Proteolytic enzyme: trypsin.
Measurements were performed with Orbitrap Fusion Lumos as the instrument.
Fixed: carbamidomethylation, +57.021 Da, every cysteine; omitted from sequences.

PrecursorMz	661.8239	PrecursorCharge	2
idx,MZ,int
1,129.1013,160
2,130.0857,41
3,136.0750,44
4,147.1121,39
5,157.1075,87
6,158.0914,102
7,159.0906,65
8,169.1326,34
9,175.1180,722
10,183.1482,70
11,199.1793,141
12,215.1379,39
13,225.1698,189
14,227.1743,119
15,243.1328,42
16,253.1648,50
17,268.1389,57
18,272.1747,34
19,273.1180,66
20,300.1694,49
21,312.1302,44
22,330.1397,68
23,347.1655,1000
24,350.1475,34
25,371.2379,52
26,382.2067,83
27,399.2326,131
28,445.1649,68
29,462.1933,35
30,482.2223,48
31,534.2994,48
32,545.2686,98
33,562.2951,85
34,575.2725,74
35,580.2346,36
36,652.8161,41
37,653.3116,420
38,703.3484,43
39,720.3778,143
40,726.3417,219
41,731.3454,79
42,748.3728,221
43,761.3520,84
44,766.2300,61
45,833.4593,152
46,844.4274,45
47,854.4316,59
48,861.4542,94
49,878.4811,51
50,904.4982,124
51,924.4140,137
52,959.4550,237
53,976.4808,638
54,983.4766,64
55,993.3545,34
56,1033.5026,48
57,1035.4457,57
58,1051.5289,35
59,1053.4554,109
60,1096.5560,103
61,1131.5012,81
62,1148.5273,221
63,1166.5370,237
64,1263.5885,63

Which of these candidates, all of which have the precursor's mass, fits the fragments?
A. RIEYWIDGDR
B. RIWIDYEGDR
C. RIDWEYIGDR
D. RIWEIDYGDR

Chosen: A (RIEYWIDGDR).

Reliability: high, 99%
Labelled peaks:
175.1180,y1
347.1655,y3
462.1933,y4
575.2725,y5
761.3520,y6
924.4140,y7
1053.4554,y8
1166.5370,y9
399.2326,b3
562.2951,b4
748.3728,b5
861.4542,b6
976.4808,b7
1033.5026,b8
1148.5273,b9
157.1075,y1-18
158.0914,y1-17
273.1180,y2-17
330.1397,y3-17
445.1649,y4-17
1035.4457,y8-18
253.1648,b2-17
382.2067,b3-17
545.2686,b4-17
731.3454,b5-17
844.4274,b6-17
959.4550,b7-17
1131.5012,b9-17
371.2379,a3
534.2994,a4
720.3778,a5
833.4593,a6
652.8161,precursor-18^2
653.3116,precursor-17^2
215.1379,int(IE-28)
243.1328,int(IE)
272.1747,int(WI-28)
300.1694,int(WI)
350.1475,int(YW)
136.0750,imm. Y
159.0906,imm. W
Likely co-fragmented peptide: IIIEKPFGYDK [z=2] - y1 147.1121, b2 227.1743, y4 482.2223, y6 726.3417, y7 854.4316, y8 983.4766, y9 1096.5560